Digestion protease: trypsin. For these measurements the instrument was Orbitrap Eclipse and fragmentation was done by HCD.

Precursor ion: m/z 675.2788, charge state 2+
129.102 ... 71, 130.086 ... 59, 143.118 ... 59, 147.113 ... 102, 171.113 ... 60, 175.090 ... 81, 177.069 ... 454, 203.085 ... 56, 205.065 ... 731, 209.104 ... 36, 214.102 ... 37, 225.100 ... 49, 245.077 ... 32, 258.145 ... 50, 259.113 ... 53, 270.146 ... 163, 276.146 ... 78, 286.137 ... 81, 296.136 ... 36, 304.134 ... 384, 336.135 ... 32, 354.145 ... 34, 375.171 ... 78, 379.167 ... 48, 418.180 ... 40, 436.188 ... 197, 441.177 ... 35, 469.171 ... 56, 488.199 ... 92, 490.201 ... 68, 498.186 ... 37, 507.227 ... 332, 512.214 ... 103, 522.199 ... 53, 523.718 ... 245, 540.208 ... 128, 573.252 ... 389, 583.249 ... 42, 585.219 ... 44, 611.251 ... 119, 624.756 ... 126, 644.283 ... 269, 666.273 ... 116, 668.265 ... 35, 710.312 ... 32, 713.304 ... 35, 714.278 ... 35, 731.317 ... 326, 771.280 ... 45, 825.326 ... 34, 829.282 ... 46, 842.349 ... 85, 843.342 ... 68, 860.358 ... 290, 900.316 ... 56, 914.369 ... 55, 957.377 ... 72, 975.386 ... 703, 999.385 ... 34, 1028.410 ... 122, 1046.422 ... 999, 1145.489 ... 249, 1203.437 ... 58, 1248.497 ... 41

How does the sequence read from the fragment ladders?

The precursor is at m/z 675.2788, its charge is 2+, and its neutral mass is 1348.543 Da.

y series, C-terminal residue first, counted from water plus a proton (19.018):
y1 147.113: +128.095 = K
y 379.167: +232.054 = a stretch of undetermined residues
y 436.188: +57.021 = G
y 507.227: +71.039 = A
y 644.283: +137.056 = H
y 731.317: +87.034 = S
y 860.358: +129.041 = E
y 975.386: +115.028 = D
y 1046.422: +71.036 = A
y 1145.489: +99.067 = V
y 1248.497: +103.008 = C
MH+ exceeds the last y ion by 101.05, corresponding to T

b fragments, read from the N-terminus, starting with one proton (1.007):
b2 205.065: +204.058 = perhaps G + M(+15.99) (order unknown)
b3 304.134: +99.069 = V
b4 375.171: +71.037 = A
b5 490.201: +115.030 = D
b 843.342: +353.141 = a stretch of undetermined residues
b 914.369: +71.027 = A
b 1203.437: +289.068 = perhaps C(+57.02) + E (order unknown)
The gap from the last b ion to the whole peptide (MH+, less water) is 128.10, which corresponds to K

Reading, N- to C-terminus: TCVADESHAG(232.054 Da)K (unresolved stretches are given as masses).

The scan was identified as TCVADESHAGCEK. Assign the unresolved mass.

Gap 232.054 -> CE (232.052)
The peptide's calculated mass is 1348.539 Da.

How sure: confident, 99%
Identified fragments:
- y1-18, 129.102
- y1-17, 130.086
- int. VA-28, 143.118
- y1, 147.113
- int. VA, 171.113
- int. CV-28, 175.090
- a2, 177.069
- int. CV, 203.085
- b2, 205.065
- int. HA, 209.104
- int. SH, 225.100
- int. DE, 245.077
- y2-18, 258.145
- int. SHA, 296.136
- b3, 304.134
- int. ESH, 354.145
- b4, 375.171
- y3, 379.167
- y4-18, 418.180
- y4, 436.188
- int. DESH, 469.171
- y9^2, 488.199
- b5, 490.201
- y5, 507.227
- y10^2, 523.718
- y11^2, 573.252
- y12^2, 624.756
- y6, 644.283
- precursor-18^2, 666.273
- y7-18, 713.304
- y7-17, 714.278
- y7, 731.317
- b8-18, 825.326
- y8-18, 842.349
- b8, 843.342
- y8, 860.358
- b9, 914.369
- y9-18, 957.377
- y9, 975.386
- y10-18, 1028.410
- y10, 1046.422
- y11, 1145.489
- b12, 1203.437
- y12, 1248.497